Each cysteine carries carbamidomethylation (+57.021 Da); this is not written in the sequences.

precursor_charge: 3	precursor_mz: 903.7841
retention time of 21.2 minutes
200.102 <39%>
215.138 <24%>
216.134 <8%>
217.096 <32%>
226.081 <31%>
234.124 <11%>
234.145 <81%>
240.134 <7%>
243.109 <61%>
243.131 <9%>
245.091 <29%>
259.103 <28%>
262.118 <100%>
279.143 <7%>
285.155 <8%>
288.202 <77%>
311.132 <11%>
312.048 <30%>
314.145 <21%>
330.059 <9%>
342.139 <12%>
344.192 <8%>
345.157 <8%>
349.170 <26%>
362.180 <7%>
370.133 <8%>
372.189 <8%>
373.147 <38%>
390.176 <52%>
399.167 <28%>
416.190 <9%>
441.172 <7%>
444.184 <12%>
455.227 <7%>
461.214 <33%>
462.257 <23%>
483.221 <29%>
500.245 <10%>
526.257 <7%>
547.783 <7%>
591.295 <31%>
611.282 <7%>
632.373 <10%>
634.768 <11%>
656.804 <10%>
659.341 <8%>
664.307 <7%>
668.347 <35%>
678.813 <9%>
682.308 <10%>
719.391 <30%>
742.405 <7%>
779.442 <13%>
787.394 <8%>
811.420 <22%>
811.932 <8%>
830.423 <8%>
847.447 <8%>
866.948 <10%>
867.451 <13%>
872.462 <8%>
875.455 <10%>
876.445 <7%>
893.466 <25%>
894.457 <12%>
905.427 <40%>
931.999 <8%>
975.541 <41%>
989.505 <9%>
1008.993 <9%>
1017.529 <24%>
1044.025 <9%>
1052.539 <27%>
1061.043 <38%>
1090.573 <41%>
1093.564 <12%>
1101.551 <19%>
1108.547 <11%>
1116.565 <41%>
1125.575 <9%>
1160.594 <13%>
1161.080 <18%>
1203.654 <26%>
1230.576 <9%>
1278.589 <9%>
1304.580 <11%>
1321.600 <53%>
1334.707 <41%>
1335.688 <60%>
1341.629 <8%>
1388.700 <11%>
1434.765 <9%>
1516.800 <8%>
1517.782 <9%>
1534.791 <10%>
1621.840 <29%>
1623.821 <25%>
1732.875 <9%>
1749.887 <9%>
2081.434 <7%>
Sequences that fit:
  FNQAQSGNIQSTVMLDKQKELDSK (high, 90%)
Formula: C114H189N33O41S
Calculated mass: 2708.3439 Da
Explained intensity: 55%
Backbone bonds with an ion: 18 of 23
Taxon: Homo sapiens
Fragment matches: 234.145: y2; 349.170: y3; 462.257: y4; 591.295: y5; 719.391: y6; 847.447: y7; 975.541: y8; 1090.573: y9; 1203.654: y10; 1334.707: y11; 1621.840: y14; 811.420: y14^2; 1749.887: y15; 875.455: y15^2; 931.999: y16^2; 1017.529: y18^2; 1061.043: y19^2; 1160.594: y21^2; 262.118: b2; 390.176: b3; 461.214: b4; 216.134: y2-H2O; 830.423: y7-NH3; 659.341: y11-NH3^2; 1516.800: y13-H2O; 1517.782: y13-NH3; 1732.875: y15-NH3; 866.948: y15-NH3^2; 1052.539: y19-NH3^2; 1116.565: y20-NH3^2; 245.091: b2-NH3; 373.147: b3-NH3; 444.184: b4-NH3; 234.124: a2; 362.180: a3; 200.102: QA internal; 243.109: NQ internal; 259.103: SGN internal; 285.155: GNI internal; 314.145: NQA internal; 372.189: DKQ internal; 867.451: y15-NH3^2 isotope

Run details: In terms of species, the sample is from Homo sapiens. Conditions of this sample: material: lung tissue; clinical group: lung squamous cell carcinoma tumor; method: label-free LC-MS/MS, Q Exactive, basic reversed-phase fractionation; fraction: bRPLC fraction 05. Cleaved with trypsin. Fragmentation | HCD.